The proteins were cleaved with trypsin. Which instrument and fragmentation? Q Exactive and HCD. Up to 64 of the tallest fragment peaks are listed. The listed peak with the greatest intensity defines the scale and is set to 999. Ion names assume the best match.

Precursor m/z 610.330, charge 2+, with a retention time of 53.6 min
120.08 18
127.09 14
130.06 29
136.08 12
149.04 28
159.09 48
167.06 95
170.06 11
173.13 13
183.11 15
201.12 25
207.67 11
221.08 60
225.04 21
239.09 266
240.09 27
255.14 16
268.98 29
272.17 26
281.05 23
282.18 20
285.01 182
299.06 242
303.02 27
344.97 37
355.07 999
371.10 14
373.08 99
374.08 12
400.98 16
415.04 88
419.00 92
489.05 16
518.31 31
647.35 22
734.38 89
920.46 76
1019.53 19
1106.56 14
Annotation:
| m/z | ion |
|---|---|
| 272.17 | y(2)+ |
| 518.31 | y(4)+ |
| 647.35 | y(5)+ |
| 734.38 | y(6)+ |
| 920.46 | y(7)+ |
| 1019.53 | y(8)+ |
| 1106.56 | y(9)+ |
| 201.12 | b(2)+ |
| 255.14 | y(2)-NH3+ |
| 183.11 | b(2)-H2O+ |
| 282.18 | b(3)-H2O+ |
| 173.13 | a(2)+ |
| 120.08 | Imm-F |
| 159.09 | Imm-W |
Possible peptides:
- ISVWSEFVPR	high, 90%
PTMs: none | Molecular formula: C58H86N14O15 | Calculated monoisotopic mass: 1218.6397 Da | Intensity explained: 15% | Cleavages seen: 7 of 9 | Residues whose order the peaks leave open: F7-V8, P9-R10